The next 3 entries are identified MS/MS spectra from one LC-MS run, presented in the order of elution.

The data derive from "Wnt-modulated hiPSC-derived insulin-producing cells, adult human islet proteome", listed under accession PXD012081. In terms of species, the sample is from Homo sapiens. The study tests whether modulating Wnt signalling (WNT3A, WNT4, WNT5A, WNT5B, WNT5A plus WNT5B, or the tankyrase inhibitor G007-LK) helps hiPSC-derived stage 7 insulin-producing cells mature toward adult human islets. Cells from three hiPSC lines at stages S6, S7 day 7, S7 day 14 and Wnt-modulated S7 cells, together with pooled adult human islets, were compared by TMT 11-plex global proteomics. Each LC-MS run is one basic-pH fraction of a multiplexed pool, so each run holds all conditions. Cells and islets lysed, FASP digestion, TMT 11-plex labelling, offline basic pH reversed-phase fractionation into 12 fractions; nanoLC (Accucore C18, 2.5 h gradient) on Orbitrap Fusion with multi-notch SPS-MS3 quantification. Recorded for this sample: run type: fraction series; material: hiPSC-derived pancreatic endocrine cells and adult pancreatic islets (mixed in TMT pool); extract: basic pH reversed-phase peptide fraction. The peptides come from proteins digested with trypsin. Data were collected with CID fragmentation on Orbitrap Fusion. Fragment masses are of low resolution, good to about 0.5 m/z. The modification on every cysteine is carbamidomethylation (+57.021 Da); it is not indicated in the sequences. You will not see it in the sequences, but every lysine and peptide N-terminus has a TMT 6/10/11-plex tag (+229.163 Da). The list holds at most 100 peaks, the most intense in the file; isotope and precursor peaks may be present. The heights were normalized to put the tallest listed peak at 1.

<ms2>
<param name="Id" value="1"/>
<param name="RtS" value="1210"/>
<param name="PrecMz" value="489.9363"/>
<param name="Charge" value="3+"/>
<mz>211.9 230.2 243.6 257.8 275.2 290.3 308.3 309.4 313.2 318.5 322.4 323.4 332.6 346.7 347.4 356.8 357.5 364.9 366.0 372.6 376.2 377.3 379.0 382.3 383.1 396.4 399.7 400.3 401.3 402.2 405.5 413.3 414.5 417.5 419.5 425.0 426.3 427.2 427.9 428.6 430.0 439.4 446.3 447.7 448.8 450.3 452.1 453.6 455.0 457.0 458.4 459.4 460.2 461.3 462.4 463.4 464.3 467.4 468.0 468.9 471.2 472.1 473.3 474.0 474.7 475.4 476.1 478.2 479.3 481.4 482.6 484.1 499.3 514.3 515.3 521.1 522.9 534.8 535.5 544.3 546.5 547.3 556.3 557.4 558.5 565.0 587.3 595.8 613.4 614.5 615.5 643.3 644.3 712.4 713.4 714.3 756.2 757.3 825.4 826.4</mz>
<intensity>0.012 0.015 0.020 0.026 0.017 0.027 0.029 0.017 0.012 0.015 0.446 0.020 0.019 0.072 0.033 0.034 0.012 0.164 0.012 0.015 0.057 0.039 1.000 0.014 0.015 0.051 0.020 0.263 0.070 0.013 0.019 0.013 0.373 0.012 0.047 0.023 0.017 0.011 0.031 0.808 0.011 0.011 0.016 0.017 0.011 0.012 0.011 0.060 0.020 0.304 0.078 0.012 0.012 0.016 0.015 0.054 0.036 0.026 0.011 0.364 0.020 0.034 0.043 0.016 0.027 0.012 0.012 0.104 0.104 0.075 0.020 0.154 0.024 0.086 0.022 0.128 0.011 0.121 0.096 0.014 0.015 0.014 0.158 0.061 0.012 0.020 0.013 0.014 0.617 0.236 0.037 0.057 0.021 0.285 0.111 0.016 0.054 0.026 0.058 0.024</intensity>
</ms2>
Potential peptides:
  M[Oxidation]HELVGGVPQR (99%)
Peak labels: 322.4 is b3++, 356.8 is y7++, 364.9 is y10+++, 379.0 is b4++, 400.3 is y3, 401.3 is y3 isotope, 428.6 is b5++, 457.0 is b6++, 468.9 is y9-H2O++, 478.2 is y9++, 484.1 is precursor-H2O+++, 499.3 is y4, 514.3 is b2, 515.3 is b2 isotope, 534.8 is b8++, 556.3 is y5, 557.4 is y5 isotope, 613.4 is y6, 614.5 is y6 isotope, 643.3 is b3, 644.3 is b3 isotope, 712.4 is y7, 713.4 is y7 isotope

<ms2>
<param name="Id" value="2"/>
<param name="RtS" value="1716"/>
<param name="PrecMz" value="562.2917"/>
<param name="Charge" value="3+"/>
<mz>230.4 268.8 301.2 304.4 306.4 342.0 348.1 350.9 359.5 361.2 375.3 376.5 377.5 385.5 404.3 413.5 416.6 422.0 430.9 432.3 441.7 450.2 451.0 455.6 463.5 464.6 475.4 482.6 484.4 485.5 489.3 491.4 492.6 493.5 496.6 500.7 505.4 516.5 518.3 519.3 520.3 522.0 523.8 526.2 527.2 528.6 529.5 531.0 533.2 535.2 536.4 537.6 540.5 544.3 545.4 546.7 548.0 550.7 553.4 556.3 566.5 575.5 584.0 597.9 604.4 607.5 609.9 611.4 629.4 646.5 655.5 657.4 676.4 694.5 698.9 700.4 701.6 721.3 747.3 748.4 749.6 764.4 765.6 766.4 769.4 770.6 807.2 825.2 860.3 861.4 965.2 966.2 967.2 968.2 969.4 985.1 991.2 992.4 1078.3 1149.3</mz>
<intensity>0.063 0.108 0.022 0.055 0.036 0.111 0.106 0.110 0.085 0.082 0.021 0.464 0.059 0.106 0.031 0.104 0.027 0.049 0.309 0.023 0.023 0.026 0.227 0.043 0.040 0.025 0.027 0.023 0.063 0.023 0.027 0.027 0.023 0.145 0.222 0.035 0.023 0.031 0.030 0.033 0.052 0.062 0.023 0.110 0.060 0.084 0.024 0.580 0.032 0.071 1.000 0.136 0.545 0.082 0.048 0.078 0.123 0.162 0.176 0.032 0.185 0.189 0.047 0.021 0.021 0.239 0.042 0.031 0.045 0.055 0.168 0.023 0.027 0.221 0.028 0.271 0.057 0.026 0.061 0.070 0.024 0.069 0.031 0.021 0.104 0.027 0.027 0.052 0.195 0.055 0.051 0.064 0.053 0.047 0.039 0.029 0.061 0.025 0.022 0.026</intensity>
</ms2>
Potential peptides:
  VAQTACMSACK (99%)
Peak labels: 268.8 is y2++, 342.0 is b5-H2O++, 348.1 is y4++, 350.9 is b5++, 359.5 is y1-NH3, 376.5 is y1, 377.5 is y1 isotope, 413.5 is y5++, 430.9 is b6++, 493.5 is y6++, 496.6 is b7++, 528.6 is b3, 529.5 is b3 isotope, 531.0 is b8-H2O++, 536.4 is y2, 537.6 is y2 isotope, 566.5 is b9-H2O++, 575.5 is b9++, 607.5 is y3, 629.4 is b4, 655.5 is b10++, 694.5 is y4, 700.4 is b5, 701.6 is b5 isotope

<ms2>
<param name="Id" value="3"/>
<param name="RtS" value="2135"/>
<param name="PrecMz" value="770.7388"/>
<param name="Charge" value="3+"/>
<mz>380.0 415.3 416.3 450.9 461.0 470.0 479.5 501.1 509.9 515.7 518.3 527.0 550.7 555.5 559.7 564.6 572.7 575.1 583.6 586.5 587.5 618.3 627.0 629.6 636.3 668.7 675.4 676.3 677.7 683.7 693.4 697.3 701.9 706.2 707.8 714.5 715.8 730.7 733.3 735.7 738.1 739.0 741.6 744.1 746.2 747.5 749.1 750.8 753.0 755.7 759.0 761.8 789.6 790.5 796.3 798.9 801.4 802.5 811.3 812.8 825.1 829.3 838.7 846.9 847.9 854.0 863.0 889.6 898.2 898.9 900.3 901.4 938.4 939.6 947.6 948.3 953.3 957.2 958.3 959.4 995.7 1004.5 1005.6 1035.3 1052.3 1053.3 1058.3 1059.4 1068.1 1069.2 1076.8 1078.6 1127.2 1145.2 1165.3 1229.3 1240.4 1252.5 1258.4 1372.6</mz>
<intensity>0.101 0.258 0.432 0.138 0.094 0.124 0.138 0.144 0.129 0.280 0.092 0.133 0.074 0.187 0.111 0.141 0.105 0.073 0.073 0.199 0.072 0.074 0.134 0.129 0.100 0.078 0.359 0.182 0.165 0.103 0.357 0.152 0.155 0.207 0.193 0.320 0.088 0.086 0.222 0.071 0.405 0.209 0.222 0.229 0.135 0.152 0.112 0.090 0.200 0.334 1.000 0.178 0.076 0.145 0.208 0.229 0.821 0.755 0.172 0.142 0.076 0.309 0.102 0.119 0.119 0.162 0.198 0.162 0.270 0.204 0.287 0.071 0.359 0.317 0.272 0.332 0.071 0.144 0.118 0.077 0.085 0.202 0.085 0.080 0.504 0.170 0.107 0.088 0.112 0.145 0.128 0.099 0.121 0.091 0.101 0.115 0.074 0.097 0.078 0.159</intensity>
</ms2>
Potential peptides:
  ADVGGEAAGTSINHSQAVLQR (99%)
Peak labels: 416.3 is y3 or b2, 527.0 is y9++, 583.6 is y10++, 586.5 is y5, 587.5 is y5 isotope, 627.0 is y11++, 677.7 is y12++, 706.2 is y13++, 714.5 is y6, 741.6 is y14++, 755.7 is b14++, 798.9 is b15++, 801.4 is y7, 829.3 is b7, 863.0 is b16++, 898.9 is b17++ or y18++, 938.4 is y8, 948.3 is y19++ or b18++, 1004.5 is b19++, 1052.3 is y9, 1053.3 is y9 isotope, 1258.4 is b12, 1372.6 is b13